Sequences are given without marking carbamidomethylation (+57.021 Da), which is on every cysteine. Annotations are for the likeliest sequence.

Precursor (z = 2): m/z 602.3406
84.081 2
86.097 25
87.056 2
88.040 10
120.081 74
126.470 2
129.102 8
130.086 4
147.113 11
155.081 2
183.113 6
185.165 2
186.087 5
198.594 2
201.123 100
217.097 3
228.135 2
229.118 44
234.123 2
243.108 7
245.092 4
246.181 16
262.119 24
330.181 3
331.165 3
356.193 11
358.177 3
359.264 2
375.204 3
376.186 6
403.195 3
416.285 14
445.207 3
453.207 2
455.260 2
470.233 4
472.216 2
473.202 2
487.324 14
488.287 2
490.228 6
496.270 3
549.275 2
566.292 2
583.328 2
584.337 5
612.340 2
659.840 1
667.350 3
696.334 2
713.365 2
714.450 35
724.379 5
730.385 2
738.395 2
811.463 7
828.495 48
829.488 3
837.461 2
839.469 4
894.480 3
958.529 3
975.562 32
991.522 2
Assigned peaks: {"147.113": "y1 +K", "246.181": "y2 +V", "359.264": "y3 +I", "416.285": "y4 +G", "487.324": "y5 +A", "714.450": "y7 +IN", "828.495": "y8 +N", "975.562": "y9 +F", "488.287": "y9++", "229.118": "b2 +DL", "376.186": "b3 +F", "490.228": "b4 +N", "129.102": "y1-H2O", "130.086": "y1-NH3", "584.337": "y6-NH3", "811.463": "y8-NH3", "958.529": "y9-NH3", "358.177": "b3-H2O", "472.216": "b4-H2O", "473.202": "b4-NH3", "88.040": "a1", "201.123": "a2", "186.087": "int. NA", "228.135": "int. NI", "234.123": "int. FN-CO", "243.108": "int. NAG", "262.119": "int. FN", "356.193": "int. INAG", "375.204": "int. LFN", "84.081": "imm. K-NH3", "86.097": "imm. L/I", "87.056": "imm. N", "120.081": "imm. F"}
Top hit: DLFNINAGIVK [0.99]
PTMs: none
Elemental formula: C55H90N14O16
Explained intensity: 87%
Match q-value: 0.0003
Source protein: Malate dehydrogenase (SMACR_07106, A0A8S8ZPP0)
Location: 90-100
Protein's organism: Sordaria macrospora
Stretches of unproven order: D1-L2, I5-N6

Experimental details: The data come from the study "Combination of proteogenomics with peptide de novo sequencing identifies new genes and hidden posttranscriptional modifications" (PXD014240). The sample derives from Sordaria macrospora. The proteins underwent trypsin digestion.